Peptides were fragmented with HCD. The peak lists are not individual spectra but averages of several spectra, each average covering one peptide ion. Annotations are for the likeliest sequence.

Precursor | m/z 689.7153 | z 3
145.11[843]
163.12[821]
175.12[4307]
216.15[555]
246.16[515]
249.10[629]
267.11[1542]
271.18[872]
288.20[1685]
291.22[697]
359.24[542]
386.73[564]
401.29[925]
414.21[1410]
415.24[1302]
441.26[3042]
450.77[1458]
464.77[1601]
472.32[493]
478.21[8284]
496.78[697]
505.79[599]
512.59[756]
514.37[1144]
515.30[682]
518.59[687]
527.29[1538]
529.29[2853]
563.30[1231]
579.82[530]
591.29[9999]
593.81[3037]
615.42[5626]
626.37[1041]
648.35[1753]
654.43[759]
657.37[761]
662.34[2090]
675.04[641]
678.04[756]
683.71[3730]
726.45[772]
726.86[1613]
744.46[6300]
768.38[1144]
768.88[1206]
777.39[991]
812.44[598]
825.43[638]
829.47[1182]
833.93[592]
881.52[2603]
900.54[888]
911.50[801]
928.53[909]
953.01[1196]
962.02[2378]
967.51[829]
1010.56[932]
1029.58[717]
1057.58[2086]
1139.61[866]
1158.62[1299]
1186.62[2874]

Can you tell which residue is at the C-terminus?
The residue is arginine (R).

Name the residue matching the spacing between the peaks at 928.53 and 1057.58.
gap=129.05; residue=glutamate (E); residue mass=129.04

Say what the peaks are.
y1 at 175.12, y2 at 288.20, y3 at 401.29, y4 at 514.37, y5 at 615.42, y6 at 744.46, y7 at 881.52, y7^2 at 441.26, y8 at 1010.56, y8^2 at 505.79, y9 at 1139.61, y11^2 at 648.35, y15^2 at 911.50, b1 at 246.16, b2 at 359.24, b5^2 at 386.73, b6 at 829.47, b6^2 at 415.24, b7 at 928.53, b7^2 at 464.77, b8 at 1057.58, b8^2 at 529.29, b9 at 1186.62, b9^2 at 593.81, b10^2 at 662.34, b11^2 at 726.86, b12^2 at 777.39, b13^2 at 833.93, y2-NH3 at 271.18, y6-H2O at 726.45, y8-H2O^2 at 496.78, b4-H2O at 626.37, b6-NH3 at 812.44, b12-H2O^2 at 768.38, a7 at 900.54, a8 at 1029.58, a9 at 1158.62, precursor-H2O^3 at 683.71, int EH-H2O at 249.10, int EH at 267.11, int REQ at 414.21, int LREQ at 527.29, intact tag at 145.11, b12-H2O^2+i at 768.88

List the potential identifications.
1. (itraq4)-TLREQGVEEHETLLLR - 99%